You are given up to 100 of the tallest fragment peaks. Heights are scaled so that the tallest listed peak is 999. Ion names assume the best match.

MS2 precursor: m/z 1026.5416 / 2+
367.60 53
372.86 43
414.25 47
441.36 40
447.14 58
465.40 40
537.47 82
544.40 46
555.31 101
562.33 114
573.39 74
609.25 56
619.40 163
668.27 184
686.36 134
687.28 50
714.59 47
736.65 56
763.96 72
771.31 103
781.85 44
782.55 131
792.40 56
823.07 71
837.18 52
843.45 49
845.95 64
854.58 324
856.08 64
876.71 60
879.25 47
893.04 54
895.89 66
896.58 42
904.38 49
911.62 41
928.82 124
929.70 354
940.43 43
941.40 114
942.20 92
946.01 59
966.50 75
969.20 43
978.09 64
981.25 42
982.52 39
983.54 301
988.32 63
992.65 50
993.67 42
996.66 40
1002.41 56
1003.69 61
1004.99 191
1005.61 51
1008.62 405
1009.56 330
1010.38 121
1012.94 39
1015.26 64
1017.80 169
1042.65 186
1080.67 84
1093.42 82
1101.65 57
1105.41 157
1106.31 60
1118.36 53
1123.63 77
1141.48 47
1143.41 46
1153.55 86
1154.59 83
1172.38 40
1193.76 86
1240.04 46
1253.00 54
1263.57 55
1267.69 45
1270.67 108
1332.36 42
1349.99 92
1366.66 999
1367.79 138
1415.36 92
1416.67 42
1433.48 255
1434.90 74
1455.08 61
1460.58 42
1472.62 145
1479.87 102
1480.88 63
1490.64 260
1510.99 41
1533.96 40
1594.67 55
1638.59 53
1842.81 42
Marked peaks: 465.40 (y5); 562.33 (y6); 619.40 (y7); 782.55 (y8); 929.70 (y9); 1042.65 (y10); 1366.66 (y13); 1479.87 (y14); 573.39 (b6); 686.36 (b7); 1123.63 (b11); 1270.67 (b12); 1490.64 (b14); 1842.81 (b18); 544.40 (y6-H2O); 911.62 (y9-H2O); 555.31 (b6-H2O); 668.27 (b7-H2O); 992.65 (b10-H2O); 1105.41 (b11-H2O); 1416.67 (b13-NH3); 1472.62 (b14-H2O); 982.52 (a10); 1017.80 (parent-H2O++); 687.28 (b7 M+1); 1106.31 (b11-H2O M+1); 1367.79 (y13 M+1); 1480.88 (y14 M+1)
Putative IDs:
- SLEGADLPNLLFYGPPGTGK(+6) | 99%
PTMs: a heavy SILAC label on K20
Elemental formula: C88[13C]6H144N22O29
Error: +0.8 ppm
Share of listed intensity explained: 41%
Bond coverage: 9 of 19
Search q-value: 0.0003
Source protein: Replication factor C subunit 4 (Rfc4, Q99J62)
Location: 65-84
Organism: Mus musculus
Order not fixed by the main ion series: S1-D6, P8-L10, P16-T18, G19-K20

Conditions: The material is from Mus musculus. The sample: strain: TtT/GF; material: cultured cells; silac mix: vehicle (light) and SB431542 TGFβ receptor I inhibitor (heavy); fraction: fraction 2. Digest: trypsin. The mass spectrometer used for acquisition was LTQ Orbitrap. Low-resolution MS/MS; allow 0.5 m/z on fragment masses.